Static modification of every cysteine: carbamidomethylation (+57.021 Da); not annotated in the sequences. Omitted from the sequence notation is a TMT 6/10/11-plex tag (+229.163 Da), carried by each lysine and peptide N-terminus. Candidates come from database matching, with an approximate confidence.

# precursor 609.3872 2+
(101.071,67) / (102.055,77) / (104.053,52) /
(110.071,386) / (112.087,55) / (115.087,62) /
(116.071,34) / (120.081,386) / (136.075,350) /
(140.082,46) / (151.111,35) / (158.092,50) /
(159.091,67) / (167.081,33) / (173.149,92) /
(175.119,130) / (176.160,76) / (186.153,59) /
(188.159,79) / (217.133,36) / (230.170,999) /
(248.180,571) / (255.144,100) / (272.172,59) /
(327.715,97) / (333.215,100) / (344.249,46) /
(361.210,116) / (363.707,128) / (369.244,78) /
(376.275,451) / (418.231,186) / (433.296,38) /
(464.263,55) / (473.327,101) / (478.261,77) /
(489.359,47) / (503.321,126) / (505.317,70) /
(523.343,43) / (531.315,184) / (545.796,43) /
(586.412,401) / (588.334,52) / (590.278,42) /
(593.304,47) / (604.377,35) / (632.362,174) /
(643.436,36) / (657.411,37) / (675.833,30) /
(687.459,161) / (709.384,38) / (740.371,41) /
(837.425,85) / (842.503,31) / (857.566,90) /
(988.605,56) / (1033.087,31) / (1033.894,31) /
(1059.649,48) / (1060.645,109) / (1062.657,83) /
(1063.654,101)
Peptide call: MGITPLK (0.99)
Modifications: only the fixed ones | Monoisotopic mass: 1216.7619 Da | Share of listed intensity explained: 41% | Backbone bonds with an ion: 6 of 6 | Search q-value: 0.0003 | Protein: General transcription factor 3C polypeptide 1 (Gtf3c1, Q8K284) | Observed mass: 1216.760 Da | Residues the ladder does not order: none
Ion assignments: 104.053 -> Imm-M; 230.170 -> intact tag; 333.215 -> a1; 361.210 -> b1; 376.275 -> y1; 418.231 -> b2; 489.359 -> y2; 503.321 -> a3; 531.315 -> b3; 586.412 -> y3; 632.362 -> b4; 687.459 -> y4; 842.503 -> b6; 857.566 -> y6

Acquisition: The analysed material came from Mus musculus. Recorded for this sample: material: primary lung fibroblasts; tmt channels: control, hypoosmotic, hyperosmotic, low temperature, high temperature (duplicates) mixed in one run. The peptides come from proteins digested with trypsin. Data were collected with HCD fragmentation on Q Exactive.